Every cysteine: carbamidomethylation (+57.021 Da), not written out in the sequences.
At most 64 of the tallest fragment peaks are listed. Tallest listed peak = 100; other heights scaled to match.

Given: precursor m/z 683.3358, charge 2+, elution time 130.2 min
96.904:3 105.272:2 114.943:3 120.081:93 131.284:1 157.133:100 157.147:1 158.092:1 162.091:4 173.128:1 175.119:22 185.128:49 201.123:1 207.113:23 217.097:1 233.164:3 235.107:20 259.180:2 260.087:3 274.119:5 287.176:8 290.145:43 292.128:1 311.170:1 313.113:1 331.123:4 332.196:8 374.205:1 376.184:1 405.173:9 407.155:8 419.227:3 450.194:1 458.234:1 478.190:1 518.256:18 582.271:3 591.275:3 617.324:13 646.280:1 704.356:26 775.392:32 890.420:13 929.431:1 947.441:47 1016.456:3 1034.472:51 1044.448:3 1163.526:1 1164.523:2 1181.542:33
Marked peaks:
  175.119 y1
  290.145 y2
  405.173 y3
  518.256 y4
  617.324 y5
  704.356 y6
  775.392 y7
  890.420 y8
  947.441 y9
  1034.472 y10
  1181.542 y11
  185.128 b2
  332.196 b3
  419.227 b4
  591.275 b6
  158.092 y1-17
  929.431 y9-18
  1016.456 y10-18
  1163.526 y11-18
  1164.523 y11-17
  582.271 y11-18^2
  458.234 b5-18
  157.133 a2
  207.113 int FS-28
  217.097 int FS-18
  235.107 int FS
  260.087 int SGD
  274.119 int FSG-18
  292.128 int FSG
  331.123 int SGDA
  407.155 int FSGD
  120.081 immonium F
Putative peptide: AIFSGDASVLDDR
Confidence: 0.99
Other contenders: none
Mods: none | Monoisotopic mass: 1364.6572 Da | Share of listed intensity explained: 94% | Bond coverage: 11 of 12 | Order taken from the database: A1-I2

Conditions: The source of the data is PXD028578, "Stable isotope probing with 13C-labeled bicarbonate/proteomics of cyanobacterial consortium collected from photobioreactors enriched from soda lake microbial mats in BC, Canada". Recorded for this sample: organism: cyanobacterial consortium (Candidatus Phormidium alkaliphilum with heterotrophic bacteria); material: cell pellet; treatment: 13C-bicarbonate (2% 13C); setting: stirred photobioreactor, 16:8 h light:dark. Digestion of the proteins employed trypsin. Acquisition details: instrument Q Exactive, fragmentation HCD.